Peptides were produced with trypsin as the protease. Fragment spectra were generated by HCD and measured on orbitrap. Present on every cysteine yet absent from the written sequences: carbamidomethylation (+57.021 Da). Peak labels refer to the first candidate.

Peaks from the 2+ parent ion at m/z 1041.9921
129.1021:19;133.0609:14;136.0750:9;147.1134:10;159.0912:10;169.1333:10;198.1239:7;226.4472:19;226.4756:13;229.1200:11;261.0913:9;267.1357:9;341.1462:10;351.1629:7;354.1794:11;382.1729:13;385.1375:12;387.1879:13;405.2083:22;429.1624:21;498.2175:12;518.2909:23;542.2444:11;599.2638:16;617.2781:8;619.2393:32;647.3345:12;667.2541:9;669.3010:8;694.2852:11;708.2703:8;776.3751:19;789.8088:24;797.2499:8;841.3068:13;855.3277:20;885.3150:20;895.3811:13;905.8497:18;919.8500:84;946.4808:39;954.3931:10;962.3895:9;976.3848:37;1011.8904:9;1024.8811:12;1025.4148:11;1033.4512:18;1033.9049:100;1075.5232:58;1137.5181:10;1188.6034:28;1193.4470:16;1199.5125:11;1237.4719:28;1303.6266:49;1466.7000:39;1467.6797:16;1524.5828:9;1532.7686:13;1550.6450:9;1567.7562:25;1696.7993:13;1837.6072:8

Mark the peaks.
147.11 (y1+ +K); 405.21 (y4+ +NSG); 518.29 (y5+ +L); 647.33 (y6+ +E); 776.38 (y7+ +E); 946.48 (y9+ +GI); 1075.52 (y10+ +E); 1188.60 (y11+ +I); 1303.63 (y12+ +D); 1466.70 (y13+ +Y); 1567.76 (y14+ +T); 1696.80 (y15+ +E); 229.12 (b2+ +LD); 387.19 (b4+ +GT); 617.28 (b6+ +ET); 895.38 (b8+ +YD); 129.10 (y1-H2O+); 498.22 (b5-H2O+); 599.26 (b6-H2O+); 136.08 (imm Y)

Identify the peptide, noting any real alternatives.
LDGTETYDIEGIEELNSGK
Probability correct: 99%

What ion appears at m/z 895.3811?
It is b8+ at m/z 895.3811: the first 8 residues (LDGTETYD), charge 1+.